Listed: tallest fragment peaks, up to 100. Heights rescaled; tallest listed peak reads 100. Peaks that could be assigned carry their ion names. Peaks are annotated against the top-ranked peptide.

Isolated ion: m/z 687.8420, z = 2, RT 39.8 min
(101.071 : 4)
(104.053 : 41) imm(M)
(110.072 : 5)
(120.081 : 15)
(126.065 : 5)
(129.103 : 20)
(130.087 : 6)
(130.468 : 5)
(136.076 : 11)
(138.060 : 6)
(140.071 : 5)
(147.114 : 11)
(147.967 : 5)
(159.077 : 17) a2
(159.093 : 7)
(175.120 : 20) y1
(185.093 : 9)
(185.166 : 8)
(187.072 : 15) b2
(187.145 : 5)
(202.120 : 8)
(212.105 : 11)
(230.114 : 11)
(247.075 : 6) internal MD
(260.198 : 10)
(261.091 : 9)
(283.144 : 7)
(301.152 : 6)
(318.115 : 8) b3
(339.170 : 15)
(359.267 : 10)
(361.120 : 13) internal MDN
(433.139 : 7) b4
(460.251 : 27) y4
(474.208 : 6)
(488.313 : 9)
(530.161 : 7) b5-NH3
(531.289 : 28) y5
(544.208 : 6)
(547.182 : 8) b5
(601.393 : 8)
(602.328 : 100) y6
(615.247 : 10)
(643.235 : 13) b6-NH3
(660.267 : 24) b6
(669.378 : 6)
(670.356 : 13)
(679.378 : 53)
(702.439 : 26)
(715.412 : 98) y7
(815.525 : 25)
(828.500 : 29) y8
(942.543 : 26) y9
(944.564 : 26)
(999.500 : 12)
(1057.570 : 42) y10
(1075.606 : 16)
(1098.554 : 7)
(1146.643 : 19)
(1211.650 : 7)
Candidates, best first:
1) DAMDNLIAAGLDR (very high, 99%)
PTMs: none
Molecular formula: C56H95N17O21S
Monoisotopic mass: 1373.6609 Da
Matched intensity: 53%
Bonds covered: 9 of 12
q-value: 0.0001
From protein: Imidazole glycerol phosphate synthase subunit HisH (hisH, A0A1M6IUJ3)
Precursor neutral mass: 1373.669 Da
Order not fixed by the main ion series: D1-A2, G10-D12
Apparently also in the isolation window: QTAMELTIEVLK (2+), giving y1 at 147.114, b2 at 230.114, y2 at 260.198, b3 at 301.152, y3 at 359.267, y4 at 488.313, y5 at 601.393, y6 at 702.439, y7 at 815.525, y8 at 944.564, y9 at 1075.606, y10 at 1146.643

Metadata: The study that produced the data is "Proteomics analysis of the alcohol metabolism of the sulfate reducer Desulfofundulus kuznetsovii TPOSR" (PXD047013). Biological source: Desulfofundulus sp. TPOSR. The sample: strain: TPOSR (DSM 110707); genome: GCF_011393055.1; material: cells; treatment: lactate (20 mM) as electron donor; time: mid-exponential phase. The protein sample was treated with trypsin for digestion. MS instrument: Orbitrap Exploris 480 | fragmentation: HCD.